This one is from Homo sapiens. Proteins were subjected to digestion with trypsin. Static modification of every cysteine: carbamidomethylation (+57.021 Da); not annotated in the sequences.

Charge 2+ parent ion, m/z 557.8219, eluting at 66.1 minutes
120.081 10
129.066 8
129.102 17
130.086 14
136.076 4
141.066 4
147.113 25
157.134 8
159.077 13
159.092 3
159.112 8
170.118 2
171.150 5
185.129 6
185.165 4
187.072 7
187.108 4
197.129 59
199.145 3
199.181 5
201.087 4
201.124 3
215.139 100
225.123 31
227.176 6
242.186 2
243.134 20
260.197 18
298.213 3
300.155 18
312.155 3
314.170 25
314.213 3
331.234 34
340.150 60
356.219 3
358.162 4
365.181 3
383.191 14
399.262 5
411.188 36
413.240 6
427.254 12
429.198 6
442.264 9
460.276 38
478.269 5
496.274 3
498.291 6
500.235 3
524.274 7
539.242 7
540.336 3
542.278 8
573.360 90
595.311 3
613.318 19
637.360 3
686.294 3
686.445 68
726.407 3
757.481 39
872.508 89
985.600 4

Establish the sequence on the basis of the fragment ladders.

With a charge of 2+, the precursor at m/z 557.8219 amounts to 1113.629 Da as a neutral molecule.

y-ion ladder, read starting at the C-terminus, from H2O plus a proton (19.018):
y1 147.113: +128.095 = K
y2 260.197: +113.084 = L/I
y3 331.234: +71.037 = A
y4 460.276: +129.042 = E
y5 573.360: +113.084 = L/I
y6 686.445: +113.085 = L/I
y7 757.481: +71.036 = A
y8 872.508: +115.027 = D
y9 985.600: +113.092 = L/I
From the last y ion to the whole peptide (MH+): 129.04 = a gap consistent with E

b series from the N-terminal end, starting value H+ (1.007):
b2 243.134: +242.127 = a gap (could be E + L/I, or K + N, in either order)
b3 358.162: +115.028 = D
b4 429.198: +71.036 = A
b5 542.278: +113.080 = L/I

So far the sequence reads <129.04>LDALLEALK, with masses in place of the unread parts. L stands for leucine or isoleucine, which have the same mass.

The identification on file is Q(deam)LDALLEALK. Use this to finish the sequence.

The gap of 129.04 is Q(deam), calculated 129.043.
Total: 1113.628 Da calculated, 1113.629 Da from the precursor.

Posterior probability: 99%
Identified fragments: 129.102 is y1-H2O, 130.086 is y1-NH3, 147.113 is y1, 157.134 is internal AL-CO, 159.077 is internal DA-CO, 185.129 is internal AL, 187.072 is internal DA, 199.181 is internal LL-CO, 201.087 is internal EA, 215.139 is a2, 225.123 is b2-H2O, 227.176 is internal LL, 242.186 is y2-H2O, 243.134 is b2, 260.197 is y2, 298.213 is internal ALL, 300.155 is internal LDA, 314.170 is internal LEA, 331.234 is y3, 340.150 is b3-H2O, 356.219 is internal LLE, 358.162 is b3, 411.188 is b4-H2O, 413.240 is internal LDAL, 427.254 is internal ALLE, 429.198 is b4, 442.264 is y4-H2O, 460.276 is y4, 524.274 is b5-H2O, 542.278 is b5, 573.360 is y5, 637.360 is b6-H2O, 686.445 is y6, 757.481 is y7, 872.508 is y8, 985.600 is y9